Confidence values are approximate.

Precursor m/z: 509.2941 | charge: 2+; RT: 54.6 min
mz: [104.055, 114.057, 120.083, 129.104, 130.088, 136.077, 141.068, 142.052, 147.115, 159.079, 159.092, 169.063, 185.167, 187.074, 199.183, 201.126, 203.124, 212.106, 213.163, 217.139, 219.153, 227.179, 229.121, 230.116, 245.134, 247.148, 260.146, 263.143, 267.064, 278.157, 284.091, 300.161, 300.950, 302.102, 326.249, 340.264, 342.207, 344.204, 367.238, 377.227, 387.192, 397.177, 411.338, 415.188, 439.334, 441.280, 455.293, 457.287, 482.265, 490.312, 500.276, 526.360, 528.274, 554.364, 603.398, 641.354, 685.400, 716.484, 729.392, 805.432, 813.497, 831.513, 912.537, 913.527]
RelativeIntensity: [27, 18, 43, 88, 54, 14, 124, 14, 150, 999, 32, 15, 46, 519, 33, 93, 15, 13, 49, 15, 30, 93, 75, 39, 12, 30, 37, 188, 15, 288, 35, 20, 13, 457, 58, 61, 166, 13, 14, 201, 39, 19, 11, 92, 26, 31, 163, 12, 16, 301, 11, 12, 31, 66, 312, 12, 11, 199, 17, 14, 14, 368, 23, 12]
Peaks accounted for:
| m/z | ion |
|---|---|
| 147.12 | y1 +K |
| 278.16 | y2 +M |
| 377.23 | y3 +V |
| 490.31 | y4 +L |
| 603.40 | y5 +I |
| 716.48 | y6 +L |
| 831.51 | y7 +D |
| 187.07 | b2 +DA |
| 302.10 | b3 +D |
| 415.19 | b4 +L |
| 528.27 | b5 +I |
| 641.35 | b6 +L |
| 129.10 | y1-H2O |
| 130.09 | y1-NH3 |
| 260.15 | y2-H2O |
| 813.50 | y7-H2O |
| 169.06 | b2-H2O |
| 284.09 | b3-H2O |
| 397.18 | b4-H2O |
| 159.08 | a2 |
| 387.19 | a4 |
| 500.28 | a5 |
| 185.17 | internal LV-CO |
| 199.18 | internal LI-CO |
| 201.13 | internal DL-CO |
| 213.16 | internal LV |
| 227.18 | internal LI |
| 229.12 | internal DL |
| 300.16 | internal ADL |
| 326.25 | internal ILV |
| 340.26 | internal LIL |
| 342.21 | internal DLI |
| 344.20 | internal LVM |
| 439.33 | internal LILV |
| 455.29 | internal DLIL |
| 104.06 | immonium M |
Candidates: {"DADLILVMK": "99%"}
PTMs: none
Chemical formula: C45H80N10O14S
Error: +15.7 ppm
Explained intensity: 86%
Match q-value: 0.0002
Source protein: ABC transporter ATP-binding protein (BTBSAS_160006, A0A1D2L2S1)
Location: 562-570
Protein's organism: Brochothrix thermosphacta
Observed mass: 1016.574 Da
Residues whose order the peaks leave open: D1-A2

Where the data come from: Sample conditions: material: bacterial cells; medium: meat simulation medium; time: exponential growth phase. The digest was prepared with trypsin. The spectra come from Q Exactive HF-X, and fragmentation was by HCD.